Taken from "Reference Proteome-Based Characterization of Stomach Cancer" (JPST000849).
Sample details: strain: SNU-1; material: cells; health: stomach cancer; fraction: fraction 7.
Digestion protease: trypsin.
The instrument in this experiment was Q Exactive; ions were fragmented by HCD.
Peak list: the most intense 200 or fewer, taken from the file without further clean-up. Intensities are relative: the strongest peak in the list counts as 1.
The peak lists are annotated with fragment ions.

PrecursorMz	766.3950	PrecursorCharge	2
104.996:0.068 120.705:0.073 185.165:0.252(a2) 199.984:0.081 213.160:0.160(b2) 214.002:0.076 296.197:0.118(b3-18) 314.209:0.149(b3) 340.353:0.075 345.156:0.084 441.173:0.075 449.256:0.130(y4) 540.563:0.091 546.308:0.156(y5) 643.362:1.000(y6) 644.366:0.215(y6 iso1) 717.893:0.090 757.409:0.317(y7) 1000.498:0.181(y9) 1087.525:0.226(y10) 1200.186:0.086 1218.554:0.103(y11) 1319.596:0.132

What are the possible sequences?
* VLTMSGWNPPPGNR[Label:13C(6)], very high, 99%

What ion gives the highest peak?
m/z 643.362 is y6: the last 6 residues (PPPGNR), charge 1+.

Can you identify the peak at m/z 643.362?
Assignment for m/z 643.362: y6, i.e. the last 6 residues (PPPGNR), charge 1+.

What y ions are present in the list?
y4, y5, y6, y7, y9, y10 and y11.